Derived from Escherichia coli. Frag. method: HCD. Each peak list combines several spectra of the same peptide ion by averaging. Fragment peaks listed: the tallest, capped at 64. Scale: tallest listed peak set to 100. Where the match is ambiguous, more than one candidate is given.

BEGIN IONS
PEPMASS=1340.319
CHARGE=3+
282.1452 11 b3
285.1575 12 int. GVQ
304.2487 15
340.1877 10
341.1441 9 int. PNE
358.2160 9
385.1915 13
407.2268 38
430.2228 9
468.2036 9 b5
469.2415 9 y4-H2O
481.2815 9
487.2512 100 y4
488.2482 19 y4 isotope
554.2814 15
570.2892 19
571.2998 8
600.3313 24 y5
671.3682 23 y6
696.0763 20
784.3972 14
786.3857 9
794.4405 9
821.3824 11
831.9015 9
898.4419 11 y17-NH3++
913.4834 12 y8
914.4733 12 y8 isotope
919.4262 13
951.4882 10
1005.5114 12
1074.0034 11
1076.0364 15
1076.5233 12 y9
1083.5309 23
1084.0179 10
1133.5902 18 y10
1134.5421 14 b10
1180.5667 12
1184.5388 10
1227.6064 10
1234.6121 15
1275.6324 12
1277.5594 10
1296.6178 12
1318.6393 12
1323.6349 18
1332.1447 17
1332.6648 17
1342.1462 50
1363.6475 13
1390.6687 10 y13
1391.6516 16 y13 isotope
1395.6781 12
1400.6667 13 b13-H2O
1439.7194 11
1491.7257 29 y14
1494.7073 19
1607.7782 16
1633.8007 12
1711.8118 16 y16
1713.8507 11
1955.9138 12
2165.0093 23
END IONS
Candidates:
1) Q[Gln->pyro-Glu]AVEGM[Oxidation]KPFFGVQAGDLFIATTGYTGEAGYEIALPNEK [0.90]
Mods: cyclisation to pyroglutamate on Q1 and oxidation on M6; Formula: C183H272N42O58S; Calculated monoisotopic mass: 4017.9346 Da; Order not fixed by the main ion series: Q1-V3, E4-G5, M6-F10, G11-T22, G23-Y24, G26-A28, E31-I32, P35-K38